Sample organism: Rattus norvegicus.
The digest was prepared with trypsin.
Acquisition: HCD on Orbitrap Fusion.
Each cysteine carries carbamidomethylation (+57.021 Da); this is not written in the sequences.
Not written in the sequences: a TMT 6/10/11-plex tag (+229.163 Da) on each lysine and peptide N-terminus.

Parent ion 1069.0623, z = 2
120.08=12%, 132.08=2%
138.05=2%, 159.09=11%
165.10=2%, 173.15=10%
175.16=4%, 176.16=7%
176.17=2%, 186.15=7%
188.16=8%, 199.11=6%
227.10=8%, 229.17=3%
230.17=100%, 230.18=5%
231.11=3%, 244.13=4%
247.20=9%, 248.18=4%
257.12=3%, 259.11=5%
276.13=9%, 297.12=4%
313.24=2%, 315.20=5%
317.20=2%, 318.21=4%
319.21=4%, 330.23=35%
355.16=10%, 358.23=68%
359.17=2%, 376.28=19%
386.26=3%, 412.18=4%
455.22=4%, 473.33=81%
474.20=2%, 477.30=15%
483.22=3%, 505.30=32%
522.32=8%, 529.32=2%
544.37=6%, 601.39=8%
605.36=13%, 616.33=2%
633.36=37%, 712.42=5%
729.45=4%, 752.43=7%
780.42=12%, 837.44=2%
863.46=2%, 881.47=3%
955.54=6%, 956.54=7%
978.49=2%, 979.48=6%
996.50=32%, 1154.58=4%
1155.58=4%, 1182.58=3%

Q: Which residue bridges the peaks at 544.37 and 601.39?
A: Peak-to-peak difference 57.02; matches glycine (G), residue mass 57.02.

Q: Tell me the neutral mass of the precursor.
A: 2136.110 Da; that is (m/z − 1.00728) times 2.

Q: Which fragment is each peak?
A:
376.28 y1 +K
473.33 y2 +P
544.37 y3 +A
601.39 y4 +G
729.45 y5 +Q
955.54 y7 +PE
358.23 b1 +Q
505.30 b2 +F
633.36 b3 +Q
780.42 b4 +F
881.47 b5 +T
996.50 b6 +D
1182.58 b7 +W
712.42 y5-NH3
616.33 b3-NH3
863.46 b5-H2O
978.49 b6-H2O
979.48 b6-NH3
330.23 a1
477.30 a2
605.36 a3
752.43 a4
1154.58 a7
199.11 int PE-CO
227.10 int PE
257.12 int QGA
276.13 int FQ
355.16 int PEQ
412.18 int PEQG
483.22 int PEQGA
120.08 imm F
159.09 imm W
230.17 cleaved tag
956.54 y7 13C
1155.58 a7 13C

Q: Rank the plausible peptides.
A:
1. QFQFTDWPEQGAPK: 99%

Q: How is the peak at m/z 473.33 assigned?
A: That's y2 at m/z 473.33, in other words the last 2 residues (PK), charge 1+.

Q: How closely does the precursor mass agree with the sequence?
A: Taking 1069.0596 as the calculated m/z, the error equals +2.6 ppm.

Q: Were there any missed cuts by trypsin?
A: Missed cleavages: none.